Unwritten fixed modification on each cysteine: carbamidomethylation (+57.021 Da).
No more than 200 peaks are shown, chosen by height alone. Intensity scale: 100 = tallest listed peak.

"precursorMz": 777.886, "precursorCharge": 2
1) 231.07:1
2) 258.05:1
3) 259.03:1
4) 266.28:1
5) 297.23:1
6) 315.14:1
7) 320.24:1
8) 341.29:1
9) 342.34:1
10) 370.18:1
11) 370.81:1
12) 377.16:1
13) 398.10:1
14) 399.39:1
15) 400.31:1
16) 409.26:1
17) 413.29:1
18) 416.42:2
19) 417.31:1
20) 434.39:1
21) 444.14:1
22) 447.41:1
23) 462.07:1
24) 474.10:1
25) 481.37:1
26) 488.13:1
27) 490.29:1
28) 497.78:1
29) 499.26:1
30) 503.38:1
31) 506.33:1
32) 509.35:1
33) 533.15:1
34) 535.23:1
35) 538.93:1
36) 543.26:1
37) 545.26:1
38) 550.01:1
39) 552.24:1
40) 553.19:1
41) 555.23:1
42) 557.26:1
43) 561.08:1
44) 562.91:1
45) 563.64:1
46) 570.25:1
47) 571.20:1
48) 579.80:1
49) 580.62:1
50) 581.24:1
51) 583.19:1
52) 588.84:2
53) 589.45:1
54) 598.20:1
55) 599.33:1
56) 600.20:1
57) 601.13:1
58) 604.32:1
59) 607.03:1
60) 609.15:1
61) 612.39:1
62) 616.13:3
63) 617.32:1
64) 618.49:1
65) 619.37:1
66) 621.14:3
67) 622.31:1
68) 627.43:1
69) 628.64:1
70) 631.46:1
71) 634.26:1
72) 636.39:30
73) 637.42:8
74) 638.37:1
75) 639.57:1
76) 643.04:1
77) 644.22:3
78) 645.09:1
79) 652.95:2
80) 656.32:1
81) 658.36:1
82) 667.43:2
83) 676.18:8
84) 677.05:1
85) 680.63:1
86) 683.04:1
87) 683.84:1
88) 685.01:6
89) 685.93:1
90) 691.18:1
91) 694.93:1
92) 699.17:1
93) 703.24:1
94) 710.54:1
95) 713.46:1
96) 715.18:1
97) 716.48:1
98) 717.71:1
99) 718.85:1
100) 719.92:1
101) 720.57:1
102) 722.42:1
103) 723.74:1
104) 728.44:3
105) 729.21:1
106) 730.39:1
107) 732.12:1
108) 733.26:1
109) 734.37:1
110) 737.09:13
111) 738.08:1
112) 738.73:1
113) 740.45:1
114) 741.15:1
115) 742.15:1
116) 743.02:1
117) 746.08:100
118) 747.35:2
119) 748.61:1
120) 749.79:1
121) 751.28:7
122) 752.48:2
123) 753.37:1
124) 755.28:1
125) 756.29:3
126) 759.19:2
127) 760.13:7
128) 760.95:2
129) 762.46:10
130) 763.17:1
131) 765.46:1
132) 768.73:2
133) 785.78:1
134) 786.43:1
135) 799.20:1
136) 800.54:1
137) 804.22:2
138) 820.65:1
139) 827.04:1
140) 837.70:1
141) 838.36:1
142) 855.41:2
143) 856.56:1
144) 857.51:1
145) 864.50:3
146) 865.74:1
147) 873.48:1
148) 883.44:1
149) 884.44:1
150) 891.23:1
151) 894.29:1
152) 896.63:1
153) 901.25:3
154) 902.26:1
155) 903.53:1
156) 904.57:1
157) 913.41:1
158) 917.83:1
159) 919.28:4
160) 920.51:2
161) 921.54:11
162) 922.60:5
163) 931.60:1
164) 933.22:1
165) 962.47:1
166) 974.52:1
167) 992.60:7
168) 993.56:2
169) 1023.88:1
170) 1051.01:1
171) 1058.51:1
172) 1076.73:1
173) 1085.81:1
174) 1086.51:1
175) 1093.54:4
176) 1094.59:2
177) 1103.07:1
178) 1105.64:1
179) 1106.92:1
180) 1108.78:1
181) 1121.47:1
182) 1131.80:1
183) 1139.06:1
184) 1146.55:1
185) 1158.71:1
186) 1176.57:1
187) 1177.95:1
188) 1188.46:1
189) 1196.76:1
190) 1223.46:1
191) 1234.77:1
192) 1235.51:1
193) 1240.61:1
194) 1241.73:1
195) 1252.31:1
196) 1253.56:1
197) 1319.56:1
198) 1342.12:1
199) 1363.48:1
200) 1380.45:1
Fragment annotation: 416.42 y3 +IKR; 636.39 y5 +GY; 751.28 y6 +D; 864.50 y7 +L; 921.54 y8 +G; 992.60 y9 +A; 1093.54 y10 +T; 621.14 y11 2+ +M(ox); 685.01 y12 2+ +Q; 919.28 b9; 676.18 y12-H2O 2+; 616.13 b6-H2O; 901.25 b9-H2O; 417.31 y3 M+1; 617.32 b6-H2O M+1; 637.42 y5 M+1; 902.26 b9-H2O M+1; 922.60 y8 M+1; 993.56 y9 M+1; 1094.59 y10 M+1
Plausible peptides:
  GEQM(ox)TAGLDGYIKR	99%
Molecular formula: C65H107N19O23S
Cleavages seen: 9 of 13
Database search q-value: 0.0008
Protein match: Fructose-bisphosphate aldolase, glycosomal (ALD, P07752)
Residues: 131-144
Precursor neutral mass: 1553.757 Da
Stretches of unproven order: G1-E2, G10-Y11, I12-R14

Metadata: The sample comes from Trypanosoma brucei. Sample conditions: material: cell lysate; treatment: affinity pull-down with TbUMSBP2 bait; extract: high-salt eluate, SDS-PAGE gel band, tryptic digest. Protease: trypsin. MS2 spectra: CID, acquired on LTQ Orbitrap. Low-resolution MS/MS; allow 0.5 m/z on fragment masses.